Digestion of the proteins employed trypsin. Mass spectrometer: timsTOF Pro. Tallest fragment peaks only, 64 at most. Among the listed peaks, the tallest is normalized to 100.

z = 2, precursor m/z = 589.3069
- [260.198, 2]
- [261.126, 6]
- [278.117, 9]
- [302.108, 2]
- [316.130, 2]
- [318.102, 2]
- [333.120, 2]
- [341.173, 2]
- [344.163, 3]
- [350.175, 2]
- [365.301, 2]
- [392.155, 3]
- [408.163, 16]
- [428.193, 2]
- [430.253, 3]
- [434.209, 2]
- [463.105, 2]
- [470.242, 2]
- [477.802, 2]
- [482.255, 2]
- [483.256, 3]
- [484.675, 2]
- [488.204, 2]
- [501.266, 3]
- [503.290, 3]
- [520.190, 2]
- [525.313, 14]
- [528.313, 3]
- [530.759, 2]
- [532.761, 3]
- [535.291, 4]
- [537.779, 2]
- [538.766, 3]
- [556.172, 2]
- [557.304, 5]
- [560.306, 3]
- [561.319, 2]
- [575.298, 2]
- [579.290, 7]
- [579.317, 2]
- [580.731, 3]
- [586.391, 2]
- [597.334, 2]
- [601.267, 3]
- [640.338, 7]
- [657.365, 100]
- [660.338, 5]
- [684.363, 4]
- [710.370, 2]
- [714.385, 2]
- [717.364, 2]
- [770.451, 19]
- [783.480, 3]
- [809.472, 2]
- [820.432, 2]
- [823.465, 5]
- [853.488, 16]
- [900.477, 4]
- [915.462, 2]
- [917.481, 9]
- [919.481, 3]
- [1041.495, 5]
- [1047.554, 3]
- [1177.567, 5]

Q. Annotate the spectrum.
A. 503.290 [y4], 560.306 [y5], 657.365 [y6], 770.451 [y7], 917.481 [y8], 532.761 [y9++], 261.126 [b2], 408.163 [b3], 640.338 [y6-NH3], 853.488 [y8-CH4SO], 344.163 [b3-CH4SO], 557.304 [prec-CH4SO++], 483.256 [int PGNTL]

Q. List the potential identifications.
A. LM(ox)M(ox)LPGNTLR
Conf.: confident, 99%

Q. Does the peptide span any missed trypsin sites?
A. No.

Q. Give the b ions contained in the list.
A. b2 and b3.

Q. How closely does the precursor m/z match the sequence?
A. Calculated m/z 589.3070 implies an error of -0.2 ppm.